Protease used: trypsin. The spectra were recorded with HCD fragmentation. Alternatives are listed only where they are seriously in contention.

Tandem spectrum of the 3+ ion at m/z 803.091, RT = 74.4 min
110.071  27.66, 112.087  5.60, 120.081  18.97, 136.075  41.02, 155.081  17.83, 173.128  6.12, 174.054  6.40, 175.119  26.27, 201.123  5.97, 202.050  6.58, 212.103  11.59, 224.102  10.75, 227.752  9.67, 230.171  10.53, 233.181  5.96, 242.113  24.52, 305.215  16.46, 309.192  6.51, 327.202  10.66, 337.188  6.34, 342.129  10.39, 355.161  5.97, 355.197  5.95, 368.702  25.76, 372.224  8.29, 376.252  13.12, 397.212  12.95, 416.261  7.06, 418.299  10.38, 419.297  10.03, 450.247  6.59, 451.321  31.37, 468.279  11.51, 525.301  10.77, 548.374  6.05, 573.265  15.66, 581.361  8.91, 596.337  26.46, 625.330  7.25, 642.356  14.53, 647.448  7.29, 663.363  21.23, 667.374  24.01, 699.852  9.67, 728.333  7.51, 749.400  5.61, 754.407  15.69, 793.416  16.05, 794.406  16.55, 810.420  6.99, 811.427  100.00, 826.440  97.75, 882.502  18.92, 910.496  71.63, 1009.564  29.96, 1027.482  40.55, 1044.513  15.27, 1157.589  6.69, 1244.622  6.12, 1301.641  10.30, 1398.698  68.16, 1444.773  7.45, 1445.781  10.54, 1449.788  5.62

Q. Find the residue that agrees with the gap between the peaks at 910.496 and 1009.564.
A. The residue mass of valine (V) is 99.068, which matches the gap of 99.068.

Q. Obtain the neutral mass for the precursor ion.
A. The neutral mass is 2406.251 Da, from (m/z − 1.00728) × 3.

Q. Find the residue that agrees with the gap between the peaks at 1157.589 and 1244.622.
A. Subtraction gives 87.033, which matches the residue mass of serine (S) (87.032).

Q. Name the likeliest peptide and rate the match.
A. {"(tmtpro)-YGAASGVVPGSLW(diox)PSPEQLR": "90%"}

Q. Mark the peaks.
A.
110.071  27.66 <none>, 112.087  5.60 <imm. R-NH3>, 120.081  18.97 <none>, 136.075  41.02 <imm. Y>, 155.081  17.83 <int(PG)>, 173.128  6.12 <int(SL-CO)>, 174.054  6.40 <none>, 175.119  26.27 <y1>, 201.123  5.97 <int(SL)>, 202.050  6.58 <none>, 212.103  11.59 <none>, 224.102  10.75 <int(PGS-H2O)>, 227.752  9.67 <none>, 230.171  10.53 <none>, 233.181  5.96 <none>, 242.113  24.52 <int(PGS)>, 305.215  16.46 <intact tag>, 309.192  6.51 <none>, 327.202  10.66 <none>, 337.188  6.34 <none>, 342.129  10.39 <none>, 355.161  5.97 <int(PEQ)>, 355.197  5.95 <int(PGSL)>, 368.702  25.76 <none>, 372.224  8.29 <none>, 376.252  13.12 <none>, 397.212  12.95 <none>, 416.261  7.06 <y3>, 418.299  10.38 <none>, 419.297  10.03 <none>, 450.247  6.59 <none>, 451.321  31.37 <none>, 468.279  11.51 <b1>, 525.301  10.77 <b2>, 548.374  6.05 <none>, 573.265  15.66 <int(PGSLW(diox))>, 581.361  8.91 <none>, 596.337  26.46 <b3>, 625.330  7.25 <y5-NH3>, 642.356  14.53 <y5>, 647.448  7.29 <none>, 663.363  21.23 <none>, 667.374  24.01 <b4>, 699.852  9.67 <y12++>, 728.333  7.51 <none>, 749.400  5.61 <none>, 754.407  15.69 <b5>, 793.416  16.05 <b6-H2O>, 794.406  16.55 <none>, 810.420  6.99 <none>, 811.427  100.00 <b6>, 826.440  97.75 <y7>, 882.502  18.92 <a7>, 910.496  71.63 <b7>, 1009.564  29.96 <b8>, 1027.482  40.55 <y8-NH3>, 1044.513  15.27 <y8>, 1157.589  6.69 <y9>, 1244.622  6.12 <y10>, 1301.641  10.30 <y11>, 1398.698  68.16 <y12>, 1444.773  7.45 <none>, 1445.781  10.54 <none>, 1449.788  5.62 <none>

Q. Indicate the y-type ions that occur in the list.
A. y1, y3, y5, y7, y8, y9, y10, y11 and y12.